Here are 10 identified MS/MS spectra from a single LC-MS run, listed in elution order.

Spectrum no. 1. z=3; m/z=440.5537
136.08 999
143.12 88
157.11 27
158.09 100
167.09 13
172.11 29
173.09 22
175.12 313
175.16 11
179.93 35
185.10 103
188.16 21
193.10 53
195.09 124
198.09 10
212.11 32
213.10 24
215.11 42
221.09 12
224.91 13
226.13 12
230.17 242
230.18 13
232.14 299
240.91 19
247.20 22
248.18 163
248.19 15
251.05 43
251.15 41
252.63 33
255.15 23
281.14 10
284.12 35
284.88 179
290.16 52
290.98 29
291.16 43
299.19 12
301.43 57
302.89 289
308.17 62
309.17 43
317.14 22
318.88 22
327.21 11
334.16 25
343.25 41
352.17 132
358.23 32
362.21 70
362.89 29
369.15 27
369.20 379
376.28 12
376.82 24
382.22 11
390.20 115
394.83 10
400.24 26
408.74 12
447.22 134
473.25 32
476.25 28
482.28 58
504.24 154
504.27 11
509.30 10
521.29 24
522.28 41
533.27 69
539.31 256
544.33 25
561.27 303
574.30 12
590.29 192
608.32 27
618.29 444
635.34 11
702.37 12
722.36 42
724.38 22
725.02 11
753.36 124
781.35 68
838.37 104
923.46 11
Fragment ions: 175.12 y1 +R | 232.14 y2 +G | 369.20 y3 +H | 185.10 y3 2+ | 482.28 y4 +I | 539.31 y5 +G | 702.37 y6 +Y | 390.20 b1 +[TMT6plex]-C[Carbamidomethyl] | 447.22 b2 +G | 504.24 b3 +G | 561.27 b4 +G | 618.29 b5 +G | 781.35 b6 +Y | 838.37 b7 +G | 157.11 y1-H2O | 158.09 y1-NH3 | 215.11 y2-NH3 | 352.17 y3-NH3 | 522.28 y5-NH3 | 362.21 a1 | 476.25 a3 | 533.27 a4 | 590.29 a5 | 753.36 a6 | 167.09 internal HG-CO | 193.10 internal GY-CO | 195.09 internal HG | 221.09 internal GY | 251.15 internal IH | 308.17 internal GIH | 136.08 Y immonium | 230.17 intact tag
Match: [TMT6plex]-C[Carbamidomethyl]GGGGYGIHGR
Match confidence: very strong, 99%
Mods: a TMT 6/10/11-plex tag on the N-terminus and carbamidomethylation on C1
Formula: C52[13C]4H87N18[15N]O16S
Calculated mass: 1318.6403 Da

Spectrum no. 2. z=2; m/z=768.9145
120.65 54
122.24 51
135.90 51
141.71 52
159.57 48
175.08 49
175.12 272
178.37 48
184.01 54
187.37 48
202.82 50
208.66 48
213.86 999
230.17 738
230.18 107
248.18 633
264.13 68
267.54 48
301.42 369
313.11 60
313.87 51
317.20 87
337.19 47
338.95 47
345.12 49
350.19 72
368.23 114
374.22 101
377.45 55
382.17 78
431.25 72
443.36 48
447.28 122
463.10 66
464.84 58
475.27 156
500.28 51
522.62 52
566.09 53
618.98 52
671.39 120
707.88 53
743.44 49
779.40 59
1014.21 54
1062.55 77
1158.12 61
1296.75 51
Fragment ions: 175.12 y1 +R | 1062.55 y9 | 317.20 b1 +[TMT6plex]-S | 374.22 b2 +G | 475.27 b3 +T | 671.39 b5 +PV | 368.23 y3-NH3 | 447.28 a3 | 230.17 intact tag
Match: [TMT6plex]-SGTPVHC[Carbamidomethyl]PSPIR
Match confidence: strong, 90%
Mods: a TMT 6/10/11-plex tag on the N-terminus and carbamidomethylation on C7
Formula: C63[13C]4H110N19[15N]O19S
Calculated mass: 1535.8081 Da

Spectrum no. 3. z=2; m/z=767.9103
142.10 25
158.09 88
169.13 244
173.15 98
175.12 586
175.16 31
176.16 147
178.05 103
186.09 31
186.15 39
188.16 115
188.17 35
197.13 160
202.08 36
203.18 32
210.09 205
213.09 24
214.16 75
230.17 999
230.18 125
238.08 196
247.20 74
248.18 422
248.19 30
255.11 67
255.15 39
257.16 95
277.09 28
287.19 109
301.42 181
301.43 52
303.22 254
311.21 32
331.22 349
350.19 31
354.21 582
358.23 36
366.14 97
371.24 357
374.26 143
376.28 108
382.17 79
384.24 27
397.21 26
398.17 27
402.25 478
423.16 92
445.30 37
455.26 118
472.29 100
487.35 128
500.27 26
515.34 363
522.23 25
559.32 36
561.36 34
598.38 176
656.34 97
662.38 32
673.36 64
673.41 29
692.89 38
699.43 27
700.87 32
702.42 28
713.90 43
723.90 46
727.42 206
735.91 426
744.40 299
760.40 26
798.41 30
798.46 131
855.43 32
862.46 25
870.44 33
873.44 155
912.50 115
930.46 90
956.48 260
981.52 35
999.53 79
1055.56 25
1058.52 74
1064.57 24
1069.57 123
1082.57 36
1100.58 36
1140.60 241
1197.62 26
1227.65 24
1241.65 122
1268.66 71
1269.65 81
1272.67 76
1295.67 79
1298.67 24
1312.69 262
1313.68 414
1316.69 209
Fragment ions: 175.12 y1 +R | 371.24 y3 +PV | 472.29 y4 +T | 559.32 y5 +S | 673.36 y6 +N | 744.40 y7 +A | 873.44 y8 +E | 331.22 b1 +[TMT6plex]-T | 402.25 b2 +A | 515.34 b3 +L | 662.38 b4 +M[Oxidation] | 862.46 b6 +EA | 158.09 y1-NH3 | 257.16 y2-NH3 | 354.21 y3-NH3 | 455.26 y4-NH3 | 656.34 y6-NH3 | 855.43 y8-H2O | 956.48 y9-CH4SO | 1069.57 y10-CH4SO | 1140.60 y11-CH4SO | 384.24 b2-H2O | 598.38 b4-CH4SO | 727.42 b5-CH4SO | 798.46 b6-CH4SO | 912.50 b7-CH4SO | 999.53 b8-CH4SO | 1100.58 b9-CH4SO | 303.22 a1 | 374.26 a2 | 487.35 a3 | 735.91 p-CH4SO 2+ | 230.17 intact tag
Match: [TMT6plex]-TALM[Oxidation]EANSTPVR
Match confidence: very strong, 99%
Mods: a TMT 6/10/11-plex tag on the N-terminus and oxidation on M4
Formula: C61[13C]4H112N17[15N]O22S
Calculated mass: 1533.8024 Da

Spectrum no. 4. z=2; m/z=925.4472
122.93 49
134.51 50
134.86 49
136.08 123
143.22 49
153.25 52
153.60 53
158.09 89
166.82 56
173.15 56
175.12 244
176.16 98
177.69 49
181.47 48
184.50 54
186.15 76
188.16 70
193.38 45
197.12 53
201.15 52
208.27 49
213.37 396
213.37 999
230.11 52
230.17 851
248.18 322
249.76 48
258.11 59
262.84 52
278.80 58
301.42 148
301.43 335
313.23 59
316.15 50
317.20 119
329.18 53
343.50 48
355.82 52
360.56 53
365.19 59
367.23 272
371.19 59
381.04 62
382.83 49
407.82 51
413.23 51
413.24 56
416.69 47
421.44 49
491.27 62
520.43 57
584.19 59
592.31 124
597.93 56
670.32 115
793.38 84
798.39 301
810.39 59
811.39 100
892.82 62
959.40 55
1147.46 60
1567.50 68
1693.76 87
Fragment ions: 175.12 y1 +R | 670.32 y6 | 317.20 b1 +[TMT6plex]-S | 491.27 b3 +SS | 592.31 b4 +T | 810.39 b6 +MS | 158.09 y1-NH3 | 136.08 Y immonium | 230.17 intact tag
Match: [TMT6plex]-SSSTMSLQEYGTSSR
Match confidence: strong, 90%
Mods: a TMT 6/10/11-plex tag on the N-terminus
Formula: C72[13C]4H125N20[15N]O30S
Calculated mass: 1848.8726 Da

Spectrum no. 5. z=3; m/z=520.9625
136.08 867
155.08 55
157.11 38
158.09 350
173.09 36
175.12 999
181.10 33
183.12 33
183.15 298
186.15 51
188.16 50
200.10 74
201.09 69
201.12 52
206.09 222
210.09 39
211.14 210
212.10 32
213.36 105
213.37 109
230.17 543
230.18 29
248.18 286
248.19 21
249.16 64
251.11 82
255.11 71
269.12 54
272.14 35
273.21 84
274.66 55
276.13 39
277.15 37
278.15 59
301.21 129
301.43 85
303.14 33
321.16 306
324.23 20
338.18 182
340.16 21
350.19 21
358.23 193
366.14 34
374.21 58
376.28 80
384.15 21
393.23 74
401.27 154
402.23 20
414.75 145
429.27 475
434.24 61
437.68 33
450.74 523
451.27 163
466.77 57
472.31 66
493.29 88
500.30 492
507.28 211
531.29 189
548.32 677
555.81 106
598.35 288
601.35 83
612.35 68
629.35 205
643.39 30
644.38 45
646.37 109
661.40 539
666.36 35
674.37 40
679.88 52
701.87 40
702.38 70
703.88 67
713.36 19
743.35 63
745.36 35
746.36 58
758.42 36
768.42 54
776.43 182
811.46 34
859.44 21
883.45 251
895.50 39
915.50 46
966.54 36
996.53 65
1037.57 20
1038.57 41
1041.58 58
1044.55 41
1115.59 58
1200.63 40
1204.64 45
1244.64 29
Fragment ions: 175.12 y1 +R | 338.18 y2 +Y | 451.27 y3 +L | 548.32 y4 +P | 274.66 y4 2+ | 661.40 y5 +L | 776.43 y6 +D | 466.77 y7 2+ +R | 531.29 y8 2+ +E | 301.21 b1 +[TMT6plex]-A | 358.23 b2 +G | 429.27 b3 +A | 500.30 b4 +A | 629.35 b5 +E | 393.23 b6 2+ +R | 450.74 b7 2+ +D | 507.28 b8 2+ +L | 555.81 b9 2+ +P | 612.35 b10 2+ +L | 157.11 y1-H2O | 158.09 y1-NH3 | 321.16 y2-NH3 | 434.24 y3-NH3 | 644.38 y5-NH3 | 758.42 y6-H2O | 915.50 y7-NH3 | 1044.55 y8-NH3 | 1115.59 y9-NH3 | 768.42 b6-NH3 | 883.45 b7-NH3 | 996.53 b8-NH3 | 273.21 a1 | 401.27 a3 | 472.31 a4 | 601.35 a5 | 173.09 internal AE-CO | 183.15 internal LP-CO | 200.10 internal GAA | 201.09 internal AE | 211.14 internal LP | 249.16 internal LY-CO | 272.14 internal RD | 277.15 internal LY | 324.23 internal LPL | 374.21 internal PLY | 136.08 Y immonium | 230.17 intact tag
Match: [TMT6plex]-AGAAERDLPLYR
Match confidence: very strong, 99%
Mods: a TMT 6/10/11-plex tag on the N-terminus
Formula: C66[13C]4H114N19[15N]O20
Calculated mass: 1559.8623 Da

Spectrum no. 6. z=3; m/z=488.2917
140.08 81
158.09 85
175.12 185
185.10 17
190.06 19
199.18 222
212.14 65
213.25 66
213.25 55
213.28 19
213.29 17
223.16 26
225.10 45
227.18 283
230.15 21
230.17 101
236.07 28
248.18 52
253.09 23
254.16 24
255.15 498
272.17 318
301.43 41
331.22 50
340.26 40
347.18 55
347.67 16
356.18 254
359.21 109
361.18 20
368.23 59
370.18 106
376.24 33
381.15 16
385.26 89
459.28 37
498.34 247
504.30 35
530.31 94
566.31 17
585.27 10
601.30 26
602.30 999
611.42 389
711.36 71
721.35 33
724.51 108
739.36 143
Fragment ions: 175.12 y1 +R | 272.17 y2 +P | 385.26 y3 +I | 498.34 y4 +I | 611.42 y5 +I | 724.51 y6 +I | 359.21 b1 +[TMT6plex]-E | 602.30 b3 +QD | 739.36 b4 +H | 370.18 b4 2+ | 158.09 y1-NH3 | 254.16 y2-H2O | 255.15 y2-NH3 | 368.23 y3-NH3 | 585.27 b3-NH3 | 721.35 b4-H2O | 361.18 b4-H2O 2+ | 331.22 a1 | 459.28 a2 | 711.36 a4 | 199.18 internal II-CO | 225.10 internal DH-CO | 227.18 internal II | 253.09 internal DH | 340.26 internal III | 381.15 internal QDH | 230.17 intact tag
Match: [TMT6plex]-EQDHIIIIPR
Match confidence: very strong, 99%
Mods: a TMT 6/10/11-plex tag on the N-terminus
Formula: C63[13C]4H112N17[15N]O18
Calculated mass: 1461.8507 Da

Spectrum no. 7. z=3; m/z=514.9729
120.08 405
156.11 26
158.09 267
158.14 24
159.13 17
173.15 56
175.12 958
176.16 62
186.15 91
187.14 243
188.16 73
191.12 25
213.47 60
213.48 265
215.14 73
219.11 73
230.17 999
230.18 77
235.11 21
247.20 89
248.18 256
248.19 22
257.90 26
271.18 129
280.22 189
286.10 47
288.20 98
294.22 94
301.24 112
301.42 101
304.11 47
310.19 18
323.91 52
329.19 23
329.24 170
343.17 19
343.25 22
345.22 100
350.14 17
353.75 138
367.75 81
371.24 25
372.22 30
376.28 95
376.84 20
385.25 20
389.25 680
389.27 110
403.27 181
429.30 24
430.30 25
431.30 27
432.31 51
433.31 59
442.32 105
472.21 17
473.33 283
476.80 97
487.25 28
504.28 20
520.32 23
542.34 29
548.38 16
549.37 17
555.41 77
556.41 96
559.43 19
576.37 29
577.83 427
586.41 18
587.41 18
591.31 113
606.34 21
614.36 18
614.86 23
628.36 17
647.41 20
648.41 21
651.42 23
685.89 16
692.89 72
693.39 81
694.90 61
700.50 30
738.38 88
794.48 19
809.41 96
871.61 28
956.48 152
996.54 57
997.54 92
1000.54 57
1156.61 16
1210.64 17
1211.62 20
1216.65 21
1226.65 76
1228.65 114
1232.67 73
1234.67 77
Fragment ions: 175.12 y1 +R | 288.20 y2 +L | 389.25 y3 +T | 504.28 y4 +D | 591.31 y5 +S | 738.38 y6 +F | 809.41 y7 +A | 956.48 y8 +F | 294.22 b1 2+ +[TMT6plex]-K[TMT6plex] | 367.75 b2 2+ +F | 403.27 b3 2+ +A | 476.80 b4 2+ +F | 520.32 b5 2+ +S | 577.83 b6 2+ +D | 628.36 b7 2+ +T | 158.09 y1-NH3 | 271.18 y2-NH3 | 371.24 y3-H2O | 372.22 y3-NH3 | 487.25 y4-NH3 | 559.43 a1 | 187.14 internal TL-CO | 191.12 internal FA-CO | 215.14 internal TL | 219.11 internal FA | 235.11 internal FS | 286.10 internal SDT-H2O | 304.11 internal SDT | 350.14 internal FSD | 120.08 F immonium | 230.17 intact tag
Match: [TMT6plex]-K[TMT6plex]FAFSDTLR
Match confidence: very strong, 99%
Mods: a TMT 6/10/11-plex tag on the N-terminus and a TMT 6/10/11-plex tag on K1
Formula: C66[13C]8H117N15[15N]2O18
Calculated mass: 1541.8972 Da

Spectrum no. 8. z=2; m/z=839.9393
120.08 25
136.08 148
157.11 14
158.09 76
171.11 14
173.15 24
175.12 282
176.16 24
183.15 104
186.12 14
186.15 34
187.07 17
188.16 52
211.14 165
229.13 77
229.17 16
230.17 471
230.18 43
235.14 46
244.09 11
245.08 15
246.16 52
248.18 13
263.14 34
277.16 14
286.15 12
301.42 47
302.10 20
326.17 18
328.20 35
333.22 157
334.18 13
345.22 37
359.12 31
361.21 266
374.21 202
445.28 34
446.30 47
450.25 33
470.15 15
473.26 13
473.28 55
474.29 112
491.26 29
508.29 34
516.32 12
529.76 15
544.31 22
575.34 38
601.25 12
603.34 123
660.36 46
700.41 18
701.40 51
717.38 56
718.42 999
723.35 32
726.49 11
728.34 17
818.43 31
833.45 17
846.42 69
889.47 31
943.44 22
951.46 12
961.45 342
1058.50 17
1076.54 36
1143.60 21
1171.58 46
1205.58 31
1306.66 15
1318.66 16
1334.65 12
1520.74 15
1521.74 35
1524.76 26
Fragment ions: 175.12 y1 +R | 246.16 y2 +A | 345.22 y3 +V | 508.29 y4 +Y | 718.42 y6 +PL | 833.45 y7 +D | 1076.54 y10 +GGE | 1205.58 y11 +E | 1318.66 y12 +L | 361.21 b1 +[TMT6plex]-M | 474.29 b2 +L | 603.34 b3 +E | 660.36 b4 +G | 717.38 b5 +G | 846.42 b6 +E | 961.45 b7 +D | 1058.50 b8 +P | 1171.58 b9 +L | 1334.65 b10 +Y | 157.11 y1-H2O | 158.09 y1-NH3 | 229.13 y2-NH3 | 328.20 y3-NH3 | 491.26 y4-NH3 | 701.40 y6-NH3 | 943.44 b7-H2O | 333.22 a1 | 446.30 a2 | 575.34 a3 | 818.43 a6 | 1143.60 a9 | 1306.66 a10 | 171.11 internal VA | 183.15 internal PL-CO | 187.07 internal EG | 211.14 internal PL | 235.14 internal YV-CO | 244.09 internal EGG | 245.08 internal ED | 263.14 internal YV | 277.16 internal LY | 302.10 internal GED | 326.17 internal DPL | 334.18 internal YVA | 359.12 internal GGED | 374.21 internal PLY | 473.28 internal PLYV | 544.31 internal PLYVA | 136.08 Y immonium | 230.17 intact tag
Match: [TMT6plex]-MLEGGEDPLYVAR
Match confidence: very strong, 99%
Mods: a TMT 6/10/11-plex tag on the N-terminus
Formula: C71[13C]4H120N17[15N]O23S
Calculated mass: 1677.8599 Da

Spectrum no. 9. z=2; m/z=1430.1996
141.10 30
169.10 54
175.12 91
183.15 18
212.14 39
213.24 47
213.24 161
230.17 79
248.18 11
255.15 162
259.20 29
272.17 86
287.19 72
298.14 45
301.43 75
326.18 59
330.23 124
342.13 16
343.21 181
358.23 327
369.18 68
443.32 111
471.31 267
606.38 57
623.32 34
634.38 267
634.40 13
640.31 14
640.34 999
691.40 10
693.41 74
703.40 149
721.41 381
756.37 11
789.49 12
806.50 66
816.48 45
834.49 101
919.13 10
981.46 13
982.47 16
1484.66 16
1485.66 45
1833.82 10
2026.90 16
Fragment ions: 175.12 y1 +R | 272.17 y2 +P | 343.21 y3 +A | 640.34 y6 +PAE | 981.46 y9 +PED | 1484.66 y16 | 287.19 b1 +[TMT6plex]-G | 358.23 b2 +A | 471.31 b3 +I | 634.38 b4 +Y | 721.41 b5 +S | 834.49 b6 +I | 255.15 y2-NH3 | 326.18 y3-NH3 | 623.32 y6-NH3 | 703.40 b5-H2O | 816.48 b6-H2O | 259.20 a1 | 330.23 a2 | 443.32 a3 | 606.38 a4 | 693.41 a5 | 806.50 a6 | 141.10 internal PA-CO | 169.10 internal PA | 298.14 internal PAE | 342.13 internal PED | 369.18 internal PAEA | 230.17 intact tag
Match: [TMT6plex]-GAIYSIPISEDGGGGSSTPEDPAEAPR
Match confidence: strong, 90%
Mods: a TMT 6/10/11-plex tag on the N-terminus
Formula: C119[13C]4H192N31[15N]O46
Calculated mass: 2858.3773 Da

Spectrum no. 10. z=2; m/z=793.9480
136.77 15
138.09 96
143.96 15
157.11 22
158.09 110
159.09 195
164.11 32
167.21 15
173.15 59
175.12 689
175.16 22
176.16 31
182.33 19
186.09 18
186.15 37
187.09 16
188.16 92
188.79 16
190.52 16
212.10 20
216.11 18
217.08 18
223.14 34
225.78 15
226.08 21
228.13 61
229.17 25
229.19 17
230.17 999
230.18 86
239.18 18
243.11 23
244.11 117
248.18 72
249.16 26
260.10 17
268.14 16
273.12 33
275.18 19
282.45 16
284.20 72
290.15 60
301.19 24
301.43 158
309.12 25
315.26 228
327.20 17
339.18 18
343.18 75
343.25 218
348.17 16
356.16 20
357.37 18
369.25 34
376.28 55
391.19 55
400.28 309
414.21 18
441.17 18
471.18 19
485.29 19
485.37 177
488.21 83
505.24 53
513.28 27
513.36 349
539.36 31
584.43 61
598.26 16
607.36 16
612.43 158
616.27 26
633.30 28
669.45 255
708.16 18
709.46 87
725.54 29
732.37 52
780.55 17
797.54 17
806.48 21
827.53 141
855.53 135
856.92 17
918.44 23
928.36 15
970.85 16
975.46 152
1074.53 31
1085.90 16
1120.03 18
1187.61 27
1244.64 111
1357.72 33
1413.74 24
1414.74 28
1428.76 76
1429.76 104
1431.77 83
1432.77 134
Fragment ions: 175.12 y1 +R | 290.15 y2 +D | 391.19 y3 +T | 505.24 y4 +N | 633.30 y5 +Q | 732.37 y6 +V | 918.44 y7 +W | 975.46 y8 +G | 1074.53 y9 +V | 1187.61 y10 +L | 1244.64 y11 +G | 343.25 b1 +[TMT6plex]-L | 400.28 b2 +G | 513.36 b3 +L | 612.43 b4 +V | 669.45 b5 +G | 855.53 b6 +W | 157.11 y1-H2O | 158.09 y1-NH3 | 273.12 y2-NH3 | 488.21 y4-NH3 | 616.27 y5-NH3 | 315.26 a1 | 485.37 a3 | 584.43 a4 | 827.53 a6 | 216.11 internal GW-CO | 217.08 internal TD | 228.13 internal VQ | 243.11 internal QN | 244.11 internal GW | 327.20 internal GLVG | 343.18 internal VGW | 414.21 internal WVQ | 159.09 W immonium | 230.17 intact tag
Match: [TMT6plex]-LGLVGWVQNTDR
Match confidence: very strong, 99%
Mods: a TMT 6/10/11-plex tag on the N-terminus
Formula: C68[13C]4H116N19[15N]O20
Calculated mass: 1585.8779 Da

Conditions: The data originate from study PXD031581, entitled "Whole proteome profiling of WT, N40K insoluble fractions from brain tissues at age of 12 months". The sample derives from Mus musculus. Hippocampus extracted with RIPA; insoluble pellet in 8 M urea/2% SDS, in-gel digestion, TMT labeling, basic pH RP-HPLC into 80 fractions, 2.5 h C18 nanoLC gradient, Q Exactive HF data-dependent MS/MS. Recorded for this sample: run type: fraction series; material: hippocampus; time: 12 months of age; extract: RIPA-insoluble fraction (8 M urea, 2% SDS); tmt mix: wild type and N40K transgenic; fraction: 35. The protease here was trypsin. Data were collected with HCD fragmentation on Q Exactive HF.